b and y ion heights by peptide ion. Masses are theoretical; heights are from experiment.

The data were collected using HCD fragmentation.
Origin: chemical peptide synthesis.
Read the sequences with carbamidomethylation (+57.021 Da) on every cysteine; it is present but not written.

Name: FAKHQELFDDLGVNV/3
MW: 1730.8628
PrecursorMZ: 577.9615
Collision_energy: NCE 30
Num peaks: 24
118.086 251 y1
219.113 67 b2
232.129 647 y2
331.198 13 y3
347.208 14 b3
371.188 57 b6++
427.730 33 b7++
484.267 13 b4
501.264 61 b8++
558.777 112 b9++
612.325 43 b5
616.291 716 b10++
672.833 213 b11++
693.338 78 y12++
701.344 999 b12++
741.368 61 b6
750.878 206 b13++
807.899 95 b14++
854.452 92 b7
1001.520 45 b8
1116.547 32 b9
1231.574 52 b10
1344.658 15 b11
1401.680 68 b12

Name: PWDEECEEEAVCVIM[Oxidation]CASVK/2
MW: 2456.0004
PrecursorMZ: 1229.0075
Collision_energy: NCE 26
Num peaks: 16
284.139 136 b2
333.213 138 y3
399.166 146 b3
528.209 102 b4
657.251 142 b5
711.316 440 y6
824.400 337 y7
923.469 153 y8
946.325 290 b7
1075.367 183 b8
1083.500 999 y9
1182.568 519 y10
1204.410 290 b9
1253.605 308 y11
1275.447 367 b10
1374.515 398 b11

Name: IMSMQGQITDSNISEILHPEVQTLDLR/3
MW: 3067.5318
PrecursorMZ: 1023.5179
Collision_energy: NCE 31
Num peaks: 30
175.119 119 y1
245.132 230 b2
288.203 680 y2
332.164 312 b3
403.230 35 y3
535.796 23 y9++
591.263 58 b5
604.325 86 y10++
617.362 31 y5
648.284 34 b6
660.867 28 y11++
717.409 41 y12++
745.420 60 y6
776.343 45 b7
825.446 70 y14++
844.489 76 y7
889.427 29 b8
939.010 53 y16++
982.526 212 y17++
1040.039 109 y18++
1070.584 999 y9
1090.563 414 y19++
1147.105 204 y20++
1207.643 343 y10
1239.645 220 y22++
1303.675 64 y23++
1320.727 190 y11
1433.811 71 y12
1562.854 41 y13
1649.886 105 y14

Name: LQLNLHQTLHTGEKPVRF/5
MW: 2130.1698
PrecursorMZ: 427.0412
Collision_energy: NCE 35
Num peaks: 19
166.086 43 y1
242.150 133 b2
259.658 163 y4++
322.187 108 y2
416.737 32 y7++
421.256 254 y3
467.261 120 y8++
517.279 44 y13+++
518.309 999 y4
535.791 105 y9++
592.333 25 y10++
642.857 42 y11++
646.404 180 y5
706.886 32 y12++
775.415 72 y13++
832.468 266 y7
933.515 247 y8
1070.574 64 y9
1284.706 35 y11

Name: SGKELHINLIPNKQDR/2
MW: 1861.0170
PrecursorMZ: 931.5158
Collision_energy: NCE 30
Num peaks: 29
175.119 218 y1
273.156 45 b3
290.146 23 y2
402.198 162 b4
418.204 42 y3
515.282 208 b5
546.299 24 y4
605.849 19 y10++
652.341 357 b6
660.342 20 y5
674.378 190 y11++
730.920 157 y12++
757.395 999 y6
765.425 350 b7
786.946 21 b14++
795.442 100 y13++
859.489 55 y14++
870.479 252 y7
879.468 110 b8
888.000 24 y15++
983.563 164 y8
992.552 217 b9
1097.606 649 y9
1105.636 415 b10
1210.690 365 y10
1347.749 248 y11
1460.833 55 y12
1589.876 26 y13
1687.913 43 b15

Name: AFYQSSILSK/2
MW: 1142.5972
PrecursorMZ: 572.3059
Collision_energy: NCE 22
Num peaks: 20
147.113 47 y1
219.113 600 b2
234.145 160 y2
347.229 91 y3
381.721 12 y7++
382.176 170 b3
460.313 33 y4
463.253 999 y8++
510.235 82 b4
536.787 165 y9++
547.345 99 y5
597.267 34 b5
634.377 369 y6
684.299 9 b6
762.436 314 y7
797.383 14 b7
910.467 25 b8
925.499 567 y8
997.499 9 b9
1072.567 7 y9

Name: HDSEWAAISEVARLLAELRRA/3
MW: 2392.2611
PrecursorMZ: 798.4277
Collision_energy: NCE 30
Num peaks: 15
246.156 92 y2
253.093 999 b2
340.125 92 b3
469.168 241 b4
515.341 102 y4
634.401 110 y11++
655.247 158 b5
726.284 154 b6
742.439 158 y13++
834.499 133 y15++
870.018 318 y16++
963.058 350 y17++
1027.579 207 y18++
1071.095 948 y19++
1128.608 544 y20++

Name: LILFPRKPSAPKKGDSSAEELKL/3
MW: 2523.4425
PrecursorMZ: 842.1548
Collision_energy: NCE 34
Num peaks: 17
227.175 999 b2
260.197 681 y2
340.259 434 b3
373.281 173 y3
674.927 139 b12++
738.974 187 b13++
868.577 229 b7
876.467 103 y8
1012.070 332 b19++
1048.516 232 y10
1076.592 811 b20++
1123.699 602 b10
1133.134 519 b21++
1149.644 279 y21++
1176.611 120 y11
1348.846 130 b12
1401.758 109 y13

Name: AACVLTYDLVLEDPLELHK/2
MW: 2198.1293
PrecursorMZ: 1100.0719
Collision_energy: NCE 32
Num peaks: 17
284.172 170 y2
303.112 640 b3
397.256 75 y3
402.181 211 b4
515.265 160 b5
526.298 66 y4
736.435 999 y6
851.462 167 y7
894.403 74 b8
980.505 178 y8
1093.589 346 y9
1192.657 329 y10
1305.741 182 y11
1420.768 209 y12
1583.832 236 y13
1684.879 168 y14
1797.963 73 y15

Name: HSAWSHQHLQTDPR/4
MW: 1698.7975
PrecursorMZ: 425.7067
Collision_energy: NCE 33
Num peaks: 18
175.119 122 y1
225.098 67 b2
272.172 999 y2
296.135 15 b3
324.479 12 b8+++
353.656 11 b6++
362.174 15 b9+++
404.860 61 b10+++
417.686 32 b7++
438.543 11 b11+++
476.885 65 b12+++
482.215 16 b4
486.215 150 b8++
488.246 28 y4
542.757 36 b9++
606.786 15 b10++
616.305 38 y5
834.364 36 b7

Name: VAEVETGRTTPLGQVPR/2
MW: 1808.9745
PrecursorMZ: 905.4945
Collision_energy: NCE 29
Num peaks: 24
171.113 104 b2
175.119 124 y1
272.172 274 y2
300.155 163 b3
371.240 106 y3
399.224 80 b4
556.320 113 y5
591.341 38 y11++
641.865 712 y12++
706.386 60 y13++
720.378 116 b14++
755.920 999 y14++
766.457 270 y7
769.912 64 b15++
820.442 59 y15++
842.437 104 b8
855.960 65 y16++
867.505 129 y8
968.552 198 y9
1044.532 132 b10
1311.690 57 b13
1439.749 107 b14
1510.834 118 y14
1538.817 272 b15